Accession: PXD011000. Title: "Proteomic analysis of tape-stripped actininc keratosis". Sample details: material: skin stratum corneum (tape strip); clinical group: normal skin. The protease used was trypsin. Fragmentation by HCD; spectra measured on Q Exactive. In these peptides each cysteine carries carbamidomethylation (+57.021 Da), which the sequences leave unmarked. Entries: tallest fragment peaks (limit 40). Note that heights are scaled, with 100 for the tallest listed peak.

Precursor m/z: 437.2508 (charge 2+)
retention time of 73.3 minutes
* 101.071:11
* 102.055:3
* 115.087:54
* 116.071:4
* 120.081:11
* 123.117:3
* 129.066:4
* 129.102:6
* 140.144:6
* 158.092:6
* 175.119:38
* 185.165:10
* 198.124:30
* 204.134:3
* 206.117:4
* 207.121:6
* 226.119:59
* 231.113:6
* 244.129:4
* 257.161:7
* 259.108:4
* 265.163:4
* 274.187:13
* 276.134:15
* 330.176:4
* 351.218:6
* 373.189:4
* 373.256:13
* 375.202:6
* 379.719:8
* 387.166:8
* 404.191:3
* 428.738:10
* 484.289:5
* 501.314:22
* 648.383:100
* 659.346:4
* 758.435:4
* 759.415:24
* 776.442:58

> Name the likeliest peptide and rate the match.
- PQFQVVR (near certain, 99%)

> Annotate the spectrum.
y1 175.119
y2 274.187
y3 373.256
y4 501.314
y5 648.383
y6 776.442
b2 226.119
b3 373.189
y1-NH3 158.092
y2-NH3 257.161
y4-NH3 484.289
y6-NH3 759.415
a2 198.124
prec-NH3++ 428.738
internal-QF 276.134
internal-FQV 375.202
internal-QFQ 404.191
immonium Q 101.071
immonium F 120.081